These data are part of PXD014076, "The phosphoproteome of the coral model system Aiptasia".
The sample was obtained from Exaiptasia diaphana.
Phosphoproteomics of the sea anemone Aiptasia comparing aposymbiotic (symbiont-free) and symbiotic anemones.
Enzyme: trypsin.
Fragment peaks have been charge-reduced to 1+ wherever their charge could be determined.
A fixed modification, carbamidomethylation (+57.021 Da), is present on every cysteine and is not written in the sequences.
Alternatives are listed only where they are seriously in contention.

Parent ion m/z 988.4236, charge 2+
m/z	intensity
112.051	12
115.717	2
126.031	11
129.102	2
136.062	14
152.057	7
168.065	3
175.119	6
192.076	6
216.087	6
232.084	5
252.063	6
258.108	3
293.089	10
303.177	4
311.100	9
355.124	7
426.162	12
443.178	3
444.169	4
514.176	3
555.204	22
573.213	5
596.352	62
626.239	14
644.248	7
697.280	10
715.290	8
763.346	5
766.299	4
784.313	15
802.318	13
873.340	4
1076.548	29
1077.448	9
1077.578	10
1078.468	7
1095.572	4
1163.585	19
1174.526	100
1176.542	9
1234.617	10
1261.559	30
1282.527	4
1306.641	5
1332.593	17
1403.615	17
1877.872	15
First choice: EGEGAEAASPGEQS(+79.97)PPVQR
Certainty: 0.99
Share of listed intensity explained: 72%; Cleavages seen: 9 of 18; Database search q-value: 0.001; Observed mass: 1974.833 Da
Peaks accounted for:
1174.53	y10+
596.35	y5+
1261.56	y11+
1076.55	y10-H3PO4+
555.20	b6-H2O+
1163.59	y11-H3PO4+
1332.59	y12+
1403.62	y13+
784.31	b9-H2O+
626.24	b7-H2O+
802.32	b9+
426.16	b5-H2O+
1234.62	y12-H3PO4+
697.28	b8-H2O+
715.29	b8+
355.12	b4-H2O+
644.25	b7+
175.12	y1+
573.21	b6+
763.35	y6+
1282.53	b14-H3PO4+
444.17	b5+
303.18	y2+
258.11	int. EQ